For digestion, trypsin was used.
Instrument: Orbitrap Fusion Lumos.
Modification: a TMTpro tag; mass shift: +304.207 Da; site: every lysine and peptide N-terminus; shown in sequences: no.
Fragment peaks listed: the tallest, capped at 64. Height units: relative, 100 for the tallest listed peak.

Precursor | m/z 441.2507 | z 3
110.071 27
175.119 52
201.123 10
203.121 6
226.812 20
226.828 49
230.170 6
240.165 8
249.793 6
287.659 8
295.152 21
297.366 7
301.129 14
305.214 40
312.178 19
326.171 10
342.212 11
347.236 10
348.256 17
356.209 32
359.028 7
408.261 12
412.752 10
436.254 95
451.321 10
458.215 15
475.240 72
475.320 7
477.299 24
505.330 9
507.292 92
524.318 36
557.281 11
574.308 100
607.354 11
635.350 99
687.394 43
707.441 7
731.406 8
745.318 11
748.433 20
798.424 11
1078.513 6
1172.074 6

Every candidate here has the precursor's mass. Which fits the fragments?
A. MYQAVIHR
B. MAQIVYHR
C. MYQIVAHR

B

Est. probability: 99%
Annotated peaks: 175.119 -> y1 | 312.178 -> y2 | 475.240 -> y3 | 574.308 -> y4 | 287.659 -> y4 2+ | 687.394 -> y5 | 436.254 -> b1 | 507.292 -> b2 | 635.350 -> b3 | 748.433 -> b4 | 295.152 -> y2-NH3 | 458.215 -> y3-NH3 | 557.281 -> y4-NH3 | 798.424 -> y6-NH3 | 731.406 -> b4-NH3 | 408.261 -> a1 | 607.354 -> a3 | 301.129 -> internal YH | 110.071 -> immonium H | 305.214 -> cleaved tag